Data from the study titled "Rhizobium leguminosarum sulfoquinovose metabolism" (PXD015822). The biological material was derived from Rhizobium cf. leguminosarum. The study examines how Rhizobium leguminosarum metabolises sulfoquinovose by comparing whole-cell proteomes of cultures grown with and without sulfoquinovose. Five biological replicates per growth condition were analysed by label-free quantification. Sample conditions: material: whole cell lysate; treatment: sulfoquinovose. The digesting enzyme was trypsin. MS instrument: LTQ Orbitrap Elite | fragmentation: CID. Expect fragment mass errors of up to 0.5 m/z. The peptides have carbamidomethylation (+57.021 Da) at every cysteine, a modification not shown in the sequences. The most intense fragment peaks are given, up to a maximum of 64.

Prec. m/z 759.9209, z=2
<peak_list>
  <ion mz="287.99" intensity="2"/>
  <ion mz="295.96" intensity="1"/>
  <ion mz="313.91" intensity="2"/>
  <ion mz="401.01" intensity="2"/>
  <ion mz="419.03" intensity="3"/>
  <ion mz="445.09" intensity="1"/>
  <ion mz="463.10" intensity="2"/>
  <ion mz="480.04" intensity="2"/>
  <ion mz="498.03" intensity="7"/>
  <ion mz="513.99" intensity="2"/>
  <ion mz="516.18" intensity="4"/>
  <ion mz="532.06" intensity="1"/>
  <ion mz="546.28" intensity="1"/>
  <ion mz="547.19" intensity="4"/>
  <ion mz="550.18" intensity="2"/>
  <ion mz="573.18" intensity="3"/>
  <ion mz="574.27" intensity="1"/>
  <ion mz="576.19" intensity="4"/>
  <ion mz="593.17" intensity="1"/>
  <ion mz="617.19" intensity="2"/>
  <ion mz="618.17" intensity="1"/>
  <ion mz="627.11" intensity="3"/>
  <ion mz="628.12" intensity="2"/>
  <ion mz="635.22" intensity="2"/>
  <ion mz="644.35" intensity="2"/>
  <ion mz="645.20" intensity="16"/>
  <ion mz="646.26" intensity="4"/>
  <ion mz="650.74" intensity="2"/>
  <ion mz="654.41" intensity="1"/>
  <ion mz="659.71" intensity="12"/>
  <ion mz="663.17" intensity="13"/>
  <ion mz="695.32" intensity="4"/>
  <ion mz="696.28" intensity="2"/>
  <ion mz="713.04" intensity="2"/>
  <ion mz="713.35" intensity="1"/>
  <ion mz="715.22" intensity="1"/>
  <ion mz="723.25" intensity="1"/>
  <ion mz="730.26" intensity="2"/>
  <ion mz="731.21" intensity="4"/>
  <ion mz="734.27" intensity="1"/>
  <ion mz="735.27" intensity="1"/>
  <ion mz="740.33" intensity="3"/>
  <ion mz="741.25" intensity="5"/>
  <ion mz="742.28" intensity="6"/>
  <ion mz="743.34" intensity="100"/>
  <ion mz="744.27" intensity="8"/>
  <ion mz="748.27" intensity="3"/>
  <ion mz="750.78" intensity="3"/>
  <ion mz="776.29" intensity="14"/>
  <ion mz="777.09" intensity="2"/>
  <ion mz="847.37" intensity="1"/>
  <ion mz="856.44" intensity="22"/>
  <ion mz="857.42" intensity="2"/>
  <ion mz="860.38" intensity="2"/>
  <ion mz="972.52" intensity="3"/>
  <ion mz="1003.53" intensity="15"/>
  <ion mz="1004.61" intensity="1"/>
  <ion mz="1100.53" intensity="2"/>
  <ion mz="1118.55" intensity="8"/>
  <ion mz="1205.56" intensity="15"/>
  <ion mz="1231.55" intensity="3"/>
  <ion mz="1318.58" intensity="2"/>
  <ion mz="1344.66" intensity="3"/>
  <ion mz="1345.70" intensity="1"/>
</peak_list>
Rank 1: SLLSDFLPVQMLR - 99%
PTMs: none
Matched intensity: 76%
Backbone bonds with an ion: 10 of 12
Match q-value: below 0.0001
Residues the ladder does not order: S1-L2, P8-V9
Fragment matches: y2 = 287.99, y3 = 419.03, b5-H2O = 498.03, b5 = 516.18, y4 = 547.19, b6-H2O = 645.20, y11^2 = 659.71, b6 = 663.17, y6 = 743.34, y6+i = 744.27, a7 = 748.27, prec-H2O^2 = 750.78, b7 = 776.29, y7 = 856.44, y7+i = 857.42, b9 = 972.52, y8 = 1003.53, y8+i = 1004.61, y9 = 1118.55, y10 = 1205.56, b11 = 1231.55, y11 = 1318.58, b12 = 1344.66, b12+i = 1345.70